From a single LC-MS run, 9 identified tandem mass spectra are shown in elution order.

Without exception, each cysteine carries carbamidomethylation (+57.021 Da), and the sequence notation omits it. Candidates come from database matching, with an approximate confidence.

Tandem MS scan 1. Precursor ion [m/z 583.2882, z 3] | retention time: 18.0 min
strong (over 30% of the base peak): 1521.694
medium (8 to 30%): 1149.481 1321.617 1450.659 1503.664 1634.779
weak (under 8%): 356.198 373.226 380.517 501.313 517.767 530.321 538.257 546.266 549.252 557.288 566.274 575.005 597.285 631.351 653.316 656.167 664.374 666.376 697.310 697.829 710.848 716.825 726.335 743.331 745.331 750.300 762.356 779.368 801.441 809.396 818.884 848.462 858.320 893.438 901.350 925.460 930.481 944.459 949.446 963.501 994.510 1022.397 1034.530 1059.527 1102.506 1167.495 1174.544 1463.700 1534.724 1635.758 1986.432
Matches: {"LIAEFDEEHYKPTR": 0.99}
Cleavages seen: 11 of 13; Measured neutral mass: 1746.843 Da
Fragment assignments:
1521.694 → y12
1321.617 → y10
1634.779 → y13
1450.659 → y11
1503.664 → y12-H2O
801.441 → y6
664.374 → y5
1174.544 → y9
930.481 → y7
373.226 → y3
501.313 → y4
716.825 → y11-H2O 2+
356.198 → y3-NH3
1059.527 → y8

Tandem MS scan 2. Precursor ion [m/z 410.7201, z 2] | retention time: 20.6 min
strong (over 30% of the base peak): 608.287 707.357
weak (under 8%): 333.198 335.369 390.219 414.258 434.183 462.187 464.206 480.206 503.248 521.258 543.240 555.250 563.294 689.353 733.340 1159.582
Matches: {"LVSMGWK": 0.99}
Cleavages seen: 5 of 6; Measured neutral mass: 819.426 Da
Fragment assignments:
608.287 → y5
707.357 → y6
390.219 → y3
689.353 → y6-H2O
521.258 → y4
462.187 → int SMGW
503.248 → y4-H2O
333.198 → y2

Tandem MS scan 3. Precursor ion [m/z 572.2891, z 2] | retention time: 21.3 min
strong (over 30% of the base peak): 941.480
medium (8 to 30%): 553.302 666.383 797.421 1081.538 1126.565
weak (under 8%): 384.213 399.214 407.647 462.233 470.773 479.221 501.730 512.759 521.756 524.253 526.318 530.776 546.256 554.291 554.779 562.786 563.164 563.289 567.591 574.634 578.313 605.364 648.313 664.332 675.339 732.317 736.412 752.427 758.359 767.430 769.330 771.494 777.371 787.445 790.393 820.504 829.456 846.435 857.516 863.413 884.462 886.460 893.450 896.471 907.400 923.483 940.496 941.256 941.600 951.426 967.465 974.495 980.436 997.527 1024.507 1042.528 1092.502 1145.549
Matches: {"TTGSMLTGTFK": 0.99}
Cleavages seen: 6 of 10; Measured neutral mass: 1142.564 Da
Fragment assignments:
941.480 → y9
797.421 → y7
553.302 → y5
666.383 → y6
563.289 → p-H2O 2+
884.462 → y8
512.759 → y10-H2O 2+
1042.528 → y10
923.483 → y9-H2O
521.756 → y10 2+
462.233 → y9-H2O 2+
1024.507 → y10-H2O
399.214 → y7 2+

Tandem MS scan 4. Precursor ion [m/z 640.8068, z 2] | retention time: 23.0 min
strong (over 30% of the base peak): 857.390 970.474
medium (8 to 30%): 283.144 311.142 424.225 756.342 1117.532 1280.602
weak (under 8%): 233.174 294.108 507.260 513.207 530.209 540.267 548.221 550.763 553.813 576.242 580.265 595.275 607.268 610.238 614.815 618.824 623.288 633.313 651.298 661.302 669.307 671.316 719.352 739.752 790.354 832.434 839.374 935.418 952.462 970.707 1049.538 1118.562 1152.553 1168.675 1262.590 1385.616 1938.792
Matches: {"YFLTSETEYK": 0.99}
Cleavages seen: 6 of 9; Measured neutral mass: 1279.599 Da
Fragment assignments:
970.474 → y8
857.390 → y7
756.342 → y6
1280.602 → p
1117.532 → y9
283.144 → a2
311.142 → b2
424.225 → b3
839.374 → y7-H2O
669.307 → y5
550.763 → y9-NH3 2+
540.267 → y4
651.298 → y5-H2O
507.260 → b4-H2O
952.462 → y8-H2O

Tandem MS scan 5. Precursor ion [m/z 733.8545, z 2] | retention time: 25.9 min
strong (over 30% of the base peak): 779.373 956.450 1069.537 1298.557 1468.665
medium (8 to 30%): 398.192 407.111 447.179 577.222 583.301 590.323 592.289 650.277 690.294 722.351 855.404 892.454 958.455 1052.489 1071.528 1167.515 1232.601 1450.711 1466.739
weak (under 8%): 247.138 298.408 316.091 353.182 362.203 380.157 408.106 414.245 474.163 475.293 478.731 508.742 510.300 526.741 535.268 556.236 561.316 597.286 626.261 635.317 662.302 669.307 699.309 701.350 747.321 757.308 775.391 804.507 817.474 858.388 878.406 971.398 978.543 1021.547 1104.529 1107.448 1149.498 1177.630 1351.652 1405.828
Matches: {"FSYITGCQIYSK": 0.90}
Cleavages seen: 5 of 11; Measured neutral mass: 1465.694 Da
Fragment assignments:
956.450 → y8
1069.537 → y9
1052.489 → b9-H2O
1232.601 → y10
855.404 → y7
380.157 → b3-H2O
478.731 → y8 2+
535.268 → y9 2+
510.300 → y4

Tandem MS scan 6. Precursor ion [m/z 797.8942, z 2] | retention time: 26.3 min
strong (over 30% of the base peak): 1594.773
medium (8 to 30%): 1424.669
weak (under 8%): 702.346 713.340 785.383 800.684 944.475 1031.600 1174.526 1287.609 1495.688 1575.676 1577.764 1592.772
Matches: {"VAHIDDLEFTSYGK": 0.90}
Cleavages seen: 5 of 13; Measured neutral mass: 1593.774 Da
Fragment assignments:
1594.773 → p
1424.669 → y12
1174.526 → y10
702.346 → y6
1287.609 → y11
944.475 → y8

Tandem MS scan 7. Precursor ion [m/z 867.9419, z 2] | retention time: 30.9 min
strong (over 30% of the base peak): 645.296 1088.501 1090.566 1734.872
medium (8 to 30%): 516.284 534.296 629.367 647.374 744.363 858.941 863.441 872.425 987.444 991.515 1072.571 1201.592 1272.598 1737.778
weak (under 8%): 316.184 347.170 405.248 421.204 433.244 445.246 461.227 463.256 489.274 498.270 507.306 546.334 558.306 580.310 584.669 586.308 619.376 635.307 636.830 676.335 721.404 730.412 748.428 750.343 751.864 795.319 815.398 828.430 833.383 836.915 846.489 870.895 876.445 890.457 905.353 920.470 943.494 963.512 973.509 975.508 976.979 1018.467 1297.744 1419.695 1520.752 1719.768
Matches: {"TLTFAITDGAVPSNDGR": 0.99}
Cleavages seen: 11 of 16; Measured neutral mass: 1733.869 Da
Fragment assignments:
645.296 → y6
1734.872 → p
1088.501 → y11
1090.566 → b11
872.425 → y9
991.515 → b10
744.363 → y7
647.374 → b6
534.296 → b5
629.367 → b6-H2O
516.284 → b5-H2O
858.941 → p-H2O 2+
987.444 → y10
1201.592 → y12
1072.571 → b11-H2O
863.441 → b8
1272.598 → y13
815.398 → y8
920.470 → b9
730.412 → b7-H2O
1419.695 → y14
1520.752 → y15
973.509 → b10-H2O
748.428 → b7
445.246 → b4-H2O
433.244 → int LTFA
751.864 → y15-H2O 2+
963.512 → a10
347.170 → y3
316.184 → b3
463.256 → b4

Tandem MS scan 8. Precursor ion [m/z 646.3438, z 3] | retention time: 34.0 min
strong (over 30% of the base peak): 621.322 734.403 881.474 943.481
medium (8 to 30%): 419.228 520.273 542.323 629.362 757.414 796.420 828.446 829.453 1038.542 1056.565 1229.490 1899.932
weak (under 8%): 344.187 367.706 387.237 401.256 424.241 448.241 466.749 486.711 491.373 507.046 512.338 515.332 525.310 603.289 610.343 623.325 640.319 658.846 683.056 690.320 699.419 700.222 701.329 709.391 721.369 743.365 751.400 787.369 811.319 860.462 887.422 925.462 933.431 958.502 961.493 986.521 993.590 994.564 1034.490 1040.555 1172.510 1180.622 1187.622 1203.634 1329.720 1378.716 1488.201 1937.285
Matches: {"LETVVSQADIFITTTGNK": 0.99}
Cleavages seen: 11 of 17; Measured neutral mass: 1936.010 Da
Fragment assignments:
881.474 → y8
621.322 → y6
734.403 → y7
943.481 → b9
1056.565 → b10
419.228 → y4
520.273 → y5
542.323 → b5
757.414 → b7
629.362 → b6
828.446 → b8
1038.542 → b10-H2O
1203.634 → b11
1180.622 → y11
994.564 → y9
925.462 → b9-H2O
344.187 → b3
1378.716 → y13-NH3
367.706 → y7 2+

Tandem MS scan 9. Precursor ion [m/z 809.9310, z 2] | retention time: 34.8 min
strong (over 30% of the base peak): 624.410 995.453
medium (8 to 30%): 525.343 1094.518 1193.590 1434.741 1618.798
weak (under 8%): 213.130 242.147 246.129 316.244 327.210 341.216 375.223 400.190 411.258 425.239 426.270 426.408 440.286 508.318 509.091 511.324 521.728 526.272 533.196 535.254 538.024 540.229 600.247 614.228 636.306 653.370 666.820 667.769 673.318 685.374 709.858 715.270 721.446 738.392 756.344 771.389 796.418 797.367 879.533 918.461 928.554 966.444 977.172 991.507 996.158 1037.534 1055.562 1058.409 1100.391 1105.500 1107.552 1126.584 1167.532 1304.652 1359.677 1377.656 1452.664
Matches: {"ALLQVVPFTDCVEK": 0.90}
Cleavages seen: 6 of 13; Measured neutral mass: 1617.847 Da
Fragment assignments:
995.453 → y8
624.410 → b6
525.343 → b5
1094.518 → y9
1434.741 → y12
1193.590 → y10
440.286 → int LQVV
508.318 → b5-NH3
426.270 → b4
535.254 → y4
375.223 → y3

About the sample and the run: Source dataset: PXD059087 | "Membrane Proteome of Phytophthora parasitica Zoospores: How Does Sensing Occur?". Sample from Phytophthora nicotianae. Sample conditions: material: zoospore cell body membrane fraction; time: zoospore stage; medium: V8 liquid medium, then 2% water agar for 7 days, zoospores released in water; extract: membrane-enriched (Mem-PER), SDS-PAGE gel band in-gel tryptic digest. Proteins were digested with trypsin. The instrument in this experiment was timsTOF Pro.